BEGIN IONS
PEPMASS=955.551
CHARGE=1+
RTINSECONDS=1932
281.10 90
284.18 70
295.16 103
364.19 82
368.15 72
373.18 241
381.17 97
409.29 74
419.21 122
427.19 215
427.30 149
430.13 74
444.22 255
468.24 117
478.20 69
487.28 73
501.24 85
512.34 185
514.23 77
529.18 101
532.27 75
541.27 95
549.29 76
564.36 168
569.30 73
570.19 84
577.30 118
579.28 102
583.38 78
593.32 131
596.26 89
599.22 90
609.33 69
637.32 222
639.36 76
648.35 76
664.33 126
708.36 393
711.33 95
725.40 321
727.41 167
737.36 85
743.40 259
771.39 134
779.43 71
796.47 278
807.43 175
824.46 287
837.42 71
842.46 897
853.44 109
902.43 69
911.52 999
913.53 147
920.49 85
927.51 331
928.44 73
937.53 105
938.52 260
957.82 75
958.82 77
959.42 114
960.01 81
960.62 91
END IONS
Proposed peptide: TRDAPLAVL (confident)
PTMs: none; Monoisotopic mass: 954.5498 Da; Source protein: TELO2-interacting protein 1 homolog (TTI1, O43156); Protein positions: 919-927; Protein's organism: Homo sapiens; Measured neutral mass: 954.544 Da; Order not shown by the fragments: T1-D3, L6-A7
Marked peaks:
ion	m/z
b3	373.18
b4-NH3	427.19
b4	444.22
y5	512.34
b5	541.27
y6	583.38
b6-NH3	637.32
b7-NH3	708.36
b7	725.40
a8	796.47
b8-NH3	807.43
b8	824.46
precursor-H2O	937.53
precursor-NH3	938.52

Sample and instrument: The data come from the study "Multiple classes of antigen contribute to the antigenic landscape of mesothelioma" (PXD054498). This sample is of Homo sapiens origin. Sample conditions: material: pleural effusion cells; clinical group: epithelioid malignant pleural mesothelioma; extract: HLA class I peptides (W6/32 immunoprecipitation). These peptides were analyzed without prior protease digestion. Spectra were acquired on Bruker Daltonics timsTOF series.